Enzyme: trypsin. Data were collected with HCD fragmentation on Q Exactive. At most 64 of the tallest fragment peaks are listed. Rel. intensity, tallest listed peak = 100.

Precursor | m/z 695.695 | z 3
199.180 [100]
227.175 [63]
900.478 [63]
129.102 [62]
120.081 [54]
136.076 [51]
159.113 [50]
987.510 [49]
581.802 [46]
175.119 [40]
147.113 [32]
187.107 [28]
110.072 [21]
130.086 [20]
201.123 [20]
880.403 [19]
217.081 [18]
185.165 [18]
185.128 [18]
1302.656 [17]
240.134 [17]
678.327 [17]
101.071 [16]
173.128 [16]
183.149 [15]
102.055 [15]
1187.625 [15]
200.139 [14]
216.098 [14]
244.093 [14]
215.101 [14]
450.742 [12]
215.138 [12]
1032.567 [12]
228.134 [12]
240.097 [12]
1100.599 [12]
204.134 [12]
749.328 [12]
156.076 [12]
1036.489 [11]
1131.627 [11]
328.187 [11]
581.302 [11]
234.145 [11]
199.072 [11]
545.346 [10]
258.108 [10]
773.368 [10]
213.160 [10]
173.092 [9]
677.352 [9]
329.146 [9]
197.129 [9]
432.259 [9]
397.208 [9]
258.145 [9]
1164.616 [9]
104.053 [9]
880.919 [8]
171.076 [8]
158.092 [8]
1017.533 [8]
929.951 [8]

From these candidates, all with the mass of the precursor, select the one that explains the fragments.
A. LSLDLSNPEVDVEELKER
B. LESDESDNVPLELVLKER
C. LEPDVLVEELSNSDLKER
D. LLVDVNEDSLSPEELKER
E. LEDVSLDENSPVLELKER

Candidate D: LLVDVNEDSLSPEELKER. Number of matched b and y ions: 5 for A, 3 for B, 3 for C, 12 for D and 3 for E.

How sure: 0.99
Interpreted peaks:
y1 175.119
y3 432.259
y4 545.346
y7 900.478
y7²⁺ 450.742
y8 987.510
y9 1100.599
y10 1187.625
y11 1302.656
y13²⁺ 773.368
y16²⁺ 929.951
b2 227.175
y1-NH3 158.092
a2 199.180
int(LVD) 328.187
int(DVN) 329.146
Imm-E 102.055